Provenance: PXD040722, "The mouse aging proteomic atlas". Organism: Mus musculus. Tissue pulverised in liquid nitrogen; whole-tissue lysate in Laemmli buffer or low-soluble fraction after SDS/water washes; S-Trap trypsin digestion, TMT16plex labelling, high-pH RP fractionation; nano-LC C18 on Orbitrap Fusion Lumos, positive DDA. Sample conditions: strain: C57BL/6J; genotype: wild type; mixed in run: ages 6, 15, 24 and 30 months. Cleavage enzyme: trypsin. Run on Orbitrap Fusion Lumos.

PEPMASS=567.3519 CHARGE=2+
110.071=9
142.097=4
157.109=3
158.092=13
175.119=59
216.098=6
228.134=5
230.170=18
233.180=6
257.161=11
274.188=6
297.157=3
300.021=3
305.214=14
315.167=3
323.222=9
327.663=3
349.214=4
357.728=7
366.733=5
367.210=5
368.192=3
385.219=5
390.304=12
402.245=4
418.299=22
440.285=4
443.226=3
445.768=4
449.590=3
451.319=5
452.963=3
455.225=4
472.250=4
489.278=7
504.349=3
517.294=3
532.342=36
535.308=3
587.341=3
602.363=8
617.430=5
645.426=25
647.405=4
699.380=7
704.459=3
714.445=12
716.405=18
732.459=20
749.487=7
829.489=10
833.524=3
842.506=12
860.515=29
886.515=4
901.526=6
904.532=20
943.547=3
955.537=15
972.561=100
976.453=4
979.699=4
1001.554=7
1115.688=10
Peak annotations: 175.12 y(1), 274.19 y(2), 402.25 y(3), 489.28 y(4), 602.36 y(5), 716.41 y(6), 418.30 b(1), 532.34 b(2), 645.43 b(3), 732.46 b(4), 860.52 b(5), 157.11 y(1)-H2O, 158.09 y(1)-NH3, 257.16 y(2)-NH3, 385.22 y(3)-NH3, 472.25 y(4)-NH3, 699.38 y(6)-NH3, 714.45 b(4)-H2O, 842.51 b(5)-H2O, 390.30 a(1), 504.35 a(2), 617.43 a(3), 704.46 a(4), 216.10 int SQ, 228.13 int NL, 297.16 int NLS-H2O, 315.17 int NLS, 443.23 int NLSQ, 305.21 cleaved tag
Proposed peptide: (tmtpro)-LNLSQVR
Confidence: 0.99
PTMs: a TMTpro tag on the N-terminus; Chemical formula: C43[13C]7H89N13[15N]2O14; Theoretical neutral mass: 1132.6889 Da; Error: +0.3 ppm; Intensity explained: 54%; Cleavages seen: 6 of 6; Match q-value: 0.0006; Source protein: ATP-dependent RNA helicase DDX1 (Ddx1, Q91VR5); Protein positions: 359-365; Order not shown by the fragments: none